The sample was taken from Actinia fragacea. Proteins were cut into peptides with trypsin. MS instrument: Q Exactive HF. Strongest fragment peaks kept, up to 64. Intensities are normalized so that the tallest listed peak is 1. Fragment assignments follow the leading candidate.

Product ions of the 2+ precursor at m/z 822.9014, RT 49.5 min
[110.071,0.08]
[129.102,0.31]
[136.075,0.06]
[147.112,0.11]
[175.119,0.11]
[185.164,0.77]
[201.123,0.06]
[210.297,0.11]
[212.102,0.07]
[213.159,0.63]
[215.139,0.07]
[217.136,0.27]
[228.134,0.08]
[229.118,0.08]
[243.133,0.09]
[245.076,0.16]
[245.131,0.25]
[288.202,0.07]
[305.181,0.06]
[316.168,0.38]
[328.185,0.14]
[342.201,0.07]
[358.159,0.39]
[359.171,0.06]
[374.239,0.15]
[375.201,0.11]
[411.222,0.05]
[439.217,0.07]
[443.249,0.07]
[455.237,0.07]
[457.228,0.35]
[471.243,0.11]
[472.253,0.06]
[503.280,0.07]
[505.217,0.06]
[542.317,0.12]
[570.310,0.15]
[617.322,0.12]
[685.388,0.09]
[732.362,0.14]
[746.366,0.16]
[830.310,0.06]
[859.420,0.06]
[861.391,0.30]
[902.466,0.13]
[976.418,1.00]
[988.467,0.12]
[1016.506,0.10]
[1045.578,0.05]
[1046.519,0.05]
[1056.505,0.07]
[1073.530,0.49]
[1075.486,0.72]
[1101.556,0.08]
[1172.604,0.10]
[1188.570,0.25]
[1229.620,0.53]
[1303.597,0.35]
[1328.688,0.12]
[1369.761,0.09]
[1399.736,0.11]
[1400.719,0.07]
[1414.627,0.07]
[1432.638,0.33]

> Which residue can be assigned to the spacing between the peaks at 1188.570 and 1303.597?
The gap amounts to 115.027; the matching residue is aspartate (D) at residue mass 115.027.

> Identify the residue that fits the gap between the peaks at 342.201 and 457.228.
Subtraction gives 115.027, which matches the residue mass of aspartate (D) (115.027).

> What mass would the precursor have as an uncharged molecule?
1643.788 Da, i.e. (m/z − 1.00728) × 2.

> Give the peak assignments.
  147.112 y1 +K
  374.239 y3 +NI
  503.280 y4 +E
  617.322 y5 +N
  746.366 y6 +E
  861.391 y7 +D
  976.418 y8 +D
  1075.486 y9 +V
  1188.570 y10 +L
  1303.597 y11 +D
  1432.638 y12 +E
  213.159 b2 +VL
  342.201 b3 +E
  457.228 b4 +D
  570.310 b5 +L
  129.102 y1-H2O
  1414.627 y12-H2O
  439.217 b4-H2O
  185.164 a2
  542.317 a5
  201.123 internal DL-CO
  215.139 internal LE-CO
  228.134 internal NI
  229.118 internal DL
  243.133 internal LE
  245.076 internal ED
  328.185 internal DLV
  358.159 internal LED
  471.243 internal LEDL

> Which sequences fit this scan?
VLEDLVDDENENIK, probability 99%

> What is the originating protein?
Rap1 GTPase-GDP dissociation stimulator 1-like isoform X1 (LOC116288099, A0A6P8HDP8, Actinia tenebrosa), residues 597 to 610.

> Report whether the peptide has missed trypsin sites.
The peptide contains none.

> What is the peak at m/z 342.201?
Identity of m/z 342.201: b3 - the first 3 residues (VLE), charge 1+.

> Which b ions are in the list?
b2, b3, b4 and b5.